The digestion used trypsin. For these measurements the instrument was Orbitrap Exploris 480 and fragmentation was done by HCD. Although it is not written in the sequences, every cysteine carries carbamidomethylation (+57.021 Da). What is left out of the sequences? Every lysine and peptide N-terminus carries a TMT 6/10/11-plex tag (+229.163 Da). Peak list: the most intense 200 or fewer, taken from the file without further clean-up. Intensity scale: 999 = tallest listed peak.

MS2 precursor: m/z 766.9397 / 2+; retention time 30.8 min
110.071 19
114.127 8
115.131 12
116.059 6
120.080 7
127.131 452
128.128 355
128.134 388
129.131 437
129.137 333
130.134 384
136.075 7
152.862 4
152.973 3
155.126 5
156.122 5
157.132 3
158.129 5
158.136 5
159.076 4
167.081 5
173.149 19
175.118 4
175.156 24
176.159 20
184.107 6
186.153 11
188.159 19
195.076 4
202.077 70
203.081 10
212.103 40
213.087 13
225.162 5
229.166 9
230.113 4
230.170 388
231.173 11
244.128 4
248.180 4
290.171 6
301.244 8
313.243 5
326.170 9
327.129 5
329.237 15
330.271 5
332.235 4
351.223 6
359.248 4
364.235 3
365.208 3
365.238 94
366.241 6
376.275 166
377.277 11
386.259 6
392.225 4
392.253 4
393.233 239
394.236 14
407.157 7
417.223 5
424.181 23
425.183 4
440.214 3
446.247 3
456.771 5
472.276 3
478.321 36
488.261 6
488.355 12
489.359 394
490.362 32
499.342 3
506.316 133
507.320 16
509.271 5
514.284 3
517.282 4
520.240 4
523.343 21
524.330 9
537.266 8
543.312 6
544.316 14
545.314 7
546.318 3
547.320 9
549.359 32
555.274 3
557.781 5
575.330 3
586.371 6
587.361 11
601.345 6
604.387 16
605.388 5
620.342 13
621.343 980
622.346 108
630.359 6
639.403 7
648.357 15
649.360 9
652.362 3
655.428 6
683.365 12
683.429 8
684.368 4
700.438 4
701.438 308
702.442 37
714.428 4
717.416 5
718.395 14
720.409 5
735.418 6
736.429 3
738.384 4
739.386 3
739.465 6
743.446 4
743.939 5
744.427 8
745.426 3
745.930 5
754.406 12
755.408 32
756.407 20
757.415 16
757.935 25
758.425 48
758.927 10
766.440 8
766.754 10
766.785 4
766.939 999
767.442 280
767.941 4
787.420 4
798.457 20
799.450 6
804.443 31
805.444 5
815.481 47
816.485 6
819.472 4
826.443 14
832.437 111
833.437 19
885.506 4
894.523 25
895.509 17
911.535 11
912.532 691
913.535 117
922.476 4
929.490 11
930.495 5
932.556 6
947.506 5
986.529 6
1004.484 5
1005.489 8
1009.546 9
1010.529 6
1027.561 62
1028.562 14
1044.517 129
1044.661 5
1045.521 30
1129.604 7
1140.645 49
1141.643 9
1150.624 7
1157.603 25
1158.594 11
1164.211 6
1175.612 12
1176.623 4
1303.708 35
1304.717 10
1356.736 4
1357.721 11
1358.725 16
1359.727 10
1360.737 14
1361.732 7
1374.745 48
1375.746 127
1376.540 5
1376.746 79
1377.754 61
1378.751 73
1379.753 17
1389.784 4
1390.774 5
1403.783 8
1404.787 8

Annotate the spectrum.
m/z 127.131: tag reporter
m/z 128.128: tag reporter
m/z 128.134: tag reporter
m/z 129.131: tag reporter
m/z 129.137: tag reporter
m/z 130.134: tag reporter
m/z 136.075: imm Y
m/z 184.107: int. PN-28
m/z 212.103: int. PN
m/z 213.087: int. DP
m/z 230.170: whole tag
m/z 231.173: whole tag 13C
m/z 326.170: int. LDP
m/z 327.129: int. DPN
m/z 351.223: y4^2
m/z 359.248: y1-17
m/z 365.238: a1
m/z 366.241: a1 13C
m/z 376.275: y1
m/z 377.277: y1 13C
m/z 393.233: b1
m/z 394.236: b1 13C
m/z 424.181: int. DPNP
m/z 425.183: int. DPNP 13C
m/z 440.214: int. LDPN
m/z 456.771: y6^2
m/z 478.321: a2
m/z 489.359: y2
m/z 490.362: y2 13C
m/z 506.316: b2
m/z 507.320: b2 13C
m/z 514.284: y7^2
m/z 537.266: int. PNPDL
m/z 586.371: y3-18
m/z 587.361: y3-17
m/z 604.387: y3
m/z 605.388: y3 13C
m/z 621.343: b3
m/z 622.346: b3 13C
m/z 683.429: y4-18
m/z 701.438: y4
m/z 702.442: y4 13C
m/z 718.395: b4
m/z 757.935: precursor-18^2
m/z 758.425: precursor-17^2
m/z 758.927: precursor-17^2 13C
m/z 766.939: precursor^2
m/z 767.442: precursor^2 13C
m/z 767.941: precursor^2 13C2
m/z 798.457: y5-17
m/z 804.443: a5
m/z 805.444: a5 13C
m/z 815.481: y5
m/z 816.485: y5 13C
m/z 832.437: b5
m/z 833.437: b5 13C
m/z 894.523: y6-18
m/z 895.509: y6-17
m/z 912.532: y6
m/z 913.535: y6 13C
m/z 929.490: b6
m/z 930.495: b6 13C
m/z 1009.546: y7-18
m/z 1010.529: y7-17
m/z 1027.561: y7
m/z 1028.562: y7 13C
m/z 1044.517: b7
m/z 1045.521: b7 13C
m/z 1129.604: a8
m/z 1140.645: y8
m/z 1141.643: y8 13C
m/z 1157.603: b8

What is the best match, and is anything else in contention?
1. YLDPNPDLK (near certain)

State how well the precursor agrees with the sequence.
The calculated m/z is 766.9399, so the error is -0.2 ppm.

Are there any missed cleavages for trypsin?
No missed cleavages.

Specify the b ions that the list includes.
b1, b2, b3, b4, b5, b6, b7 and b8.

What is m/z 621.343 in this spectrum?
m/z 621.343 is assigned as b3, that is, the first 3 residues (YLD), charge 1+.